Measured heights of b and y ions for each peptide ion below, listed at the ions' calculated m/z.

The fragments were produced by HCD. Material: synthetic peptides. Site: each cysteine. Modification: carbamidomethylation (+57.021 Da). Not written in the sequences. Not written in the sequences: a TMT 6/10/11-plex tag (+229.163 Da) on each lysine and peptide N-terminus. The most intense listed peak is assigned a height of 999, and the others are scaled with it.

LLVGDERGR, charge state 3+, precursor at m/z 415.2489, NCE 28
194.624  40 = y3 2+
232.140  10 = y2
259.146  999 = y4 2+
343.254  30 = b1
451.246  20 = y8 2+
456.338  70 = b2
555.407  20 = b3
612.428  10 = b4
727.455  280 = b5

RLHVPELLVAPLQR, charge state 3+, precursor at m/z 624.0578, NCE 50
175.119  965 = y1
193.639  272 = b1 2+
250.181  34 = b2 2+
257.161  57 = y4 2+
303.178  204 = y2
318.711  738 = b3 2+
368.245  318 = b4 2+
386.271  636 = b1
416.262  159 = y3
416.771  272 = b5 2+
481.293  999 = b6 2+
499.355  352 = b2
513.314  545 = y4
537.835  295 = b7 2+
584.352  443 = y5
594.377  159 = b8 2+
636.414  590 = b3
683.420  397 = y6
735.483  250 = b4
796.504  216 = y7
832.535  11 = b5
909.588  125 = y8
961.578  261 = b6
1038.631  57 = y9
1074.662  57 = b7
1135.683  102 = y10
1187.746  11 = b8

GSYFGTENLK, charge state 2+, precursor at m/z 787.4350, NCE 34
287.192  310 = b1
374.224  539 = b2
376.276  999 = y1
489.360  330 = y2
537.287  609 = b3
603.403  509 = y3
684.355  500 = b4
732.445  220 = y4
741.377  240 = b5
833.493  170 = y5
842.425  200 = b6
890.514  539 = y6
971.467  280 = b7
1037.583  300 = y7
1085.510  350 = b8
1198.594  210 = b9
1200.646  110 = y8
1287.678  70 = y9

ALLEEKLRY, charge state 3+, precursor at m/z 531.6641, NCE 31
182.081  120 = y1
301.207  130 = b1
404.766  420 = y4 2+
414.291  390 = b2
451.266  60 = y3
469.287  679 = y5 2+
527.375  519 = b3
533.808  100 = y6 2+
571.863  999 = b6 2+
590.350  140 = y7 2+
628.405  709 = b7 2+
646.892  290 = y8 2+
656.418  639 = b4
785.461  240 = b5
1066.609  60 = y6
1179.693  60 = y7

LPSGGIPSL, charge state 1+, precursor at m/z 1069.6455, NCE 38
219.134  50 = y2
316.187  280 = y3
343.254  999 = b1
429.271  10 = y4
440.307  50 = b2
527.339  70 = b3
584.361  100 = b4
641.382  649 = b5
727.398  20 = y8
754.466  160 = b6

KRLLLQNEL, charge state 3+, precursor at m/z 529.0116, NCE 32
132.102  316 = y1
261.145  26 = y2
372.268  53 = b2 2+
375.187  53 = y3
541.894  289 = b5 2+
605.924  710 = b6 2+
662.945  999 = b7 2+
727.466  710 = b8 2+

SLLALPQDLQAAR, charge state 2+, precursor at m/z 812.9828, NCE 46
175.119  510 = y1
246.156  83 = y2
317.202  999 = b1
430.286  833 = b2
445.252  73 = y4
543.370  853 = b3
558.336  656 = y5
614.407  833 = b4
673.363  52 = y6
727.492  281 = b5
801.421  21 = y7
898.474  146 = y8
1011.558  31 = y9
1067.630  21 = b8
1082.595  52 = y10
1195.679  31 = y11
1308.763  10 = y12

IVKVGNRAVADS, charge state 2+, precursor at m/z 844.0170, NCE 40
221.077  40 = y2
343.254  619 = b1
442.323  280 = b2
535.360  90 = b6 2+
613.411  270 = b7 2+
623.359  60 = y10 2+
648.929  130 = b8 2+
672.893  50 = y11 2+
698.464  120 = b9 2+
733.982  120 = b10 2+
789.385  130 = y8
791.496  999 = b11 2+
799.581  220 = b3
888.453  140 = y9
898.649  70 = b4
1069.713  80 = b6
1245.711  100 = y10
1344.780  120 = y11

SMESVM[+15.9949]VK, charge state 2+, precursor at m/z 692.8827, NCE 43
317.202  889 = b1
376.276  939 = y1
448.243  480 = b2
475.344  400 = y2
577.285  869 = b3
622.380  20 = y3
664.317  999 = b4
763.386  500 = b5
910.421  30 = b6

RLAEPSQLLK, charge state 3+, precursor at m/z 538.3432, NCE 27
193.639  20 = b1 2+
245.184  50 = y2 2+
250.181  20 = b2 2+
285.700  40 = b3 2+
301.726  40 = y3 2+
350.221  999 = b4 2+
376.276  300 = y1
398.748  20 = b5 2+
442.264  230 = b6 2+
457.797  160 = y6 2+
489.360  519 = y2
506.293  589 = b7 2+
562.835  440 = b8 2+
602.444  190 = y3
619.377  150 = b9 2+
817.534  20 = y5
914.587  130 = y6
1124.662  10 = b8